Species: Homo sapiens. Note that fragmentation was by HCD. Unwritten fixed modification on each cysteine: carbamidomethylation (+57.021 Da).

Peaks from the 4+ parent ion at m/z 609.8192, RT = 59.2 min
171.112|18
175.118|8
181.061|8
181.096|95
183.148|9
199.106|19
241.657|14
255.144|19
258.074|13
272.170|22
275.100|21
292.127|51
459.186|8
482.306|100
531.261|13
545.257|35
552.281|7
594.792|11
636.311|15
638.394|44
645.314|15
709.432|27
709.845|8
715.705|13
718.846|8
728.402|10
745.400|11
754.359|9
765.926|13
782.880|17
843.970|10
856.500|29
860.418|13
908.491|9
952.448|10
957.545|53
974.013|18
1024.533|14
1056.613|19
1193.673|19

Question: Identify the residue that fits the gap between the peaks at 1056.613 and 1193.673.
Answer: The spacing comes out at 137.060. That corresponds to histidine (H), residue mass 137.059.

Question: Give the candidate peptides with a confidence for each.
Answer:
- YQPTMEGVHTVHVTFAGVPIPR (near certain)

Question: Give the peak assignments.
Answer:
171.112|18 [int PT-28]
175.118|8 [y_1]
181.061|8 [none]
181.096|95 [int PT-18]
183.148|9 [none]
199.106|19 [int PT]
241.657|14 [y_4^2+]
255.144|19 [y_2-17]
258.074|13 [none]
272.170|22 [y_2]
275.100|21 [b_2-17]
292.127|51 [b_2]
459.186|8 [int PTME]
482.306|100 [y_4]
531.261|13 [none]
545.257|35 [none]
552.281|7 [none]
594.792|11 [none]
636.311|15 [none]
638.394|44 [y_6]
645.314|15 [none]
709.432|27 [y_7]
709.845|8 [none]
715.705|13 [y_20^3+]
718.846|8 [none]
728.402|10 [none]
745.400|11 [none]
754.359|9 [none]
765.926|13 [y_14^2+]
782.880|17 [none]
843.970|10 [y_16^2+]
856.500|29 [y_8]
860.418|13 [none]
908.491|9 [y_17^2+]
952.448|10 [none]
957.545|53 [y_9]
974.013|18 [y_18^2+]
1024.533|14 [y_19^2+]
1056.613|19 [y_10]
1193.673|19 [y_11]

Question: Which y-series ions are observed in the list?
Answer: y1, y2, y4, y6, y7, y8, y9, y10, y11, y14, y16, y17, y18, y19 and y20.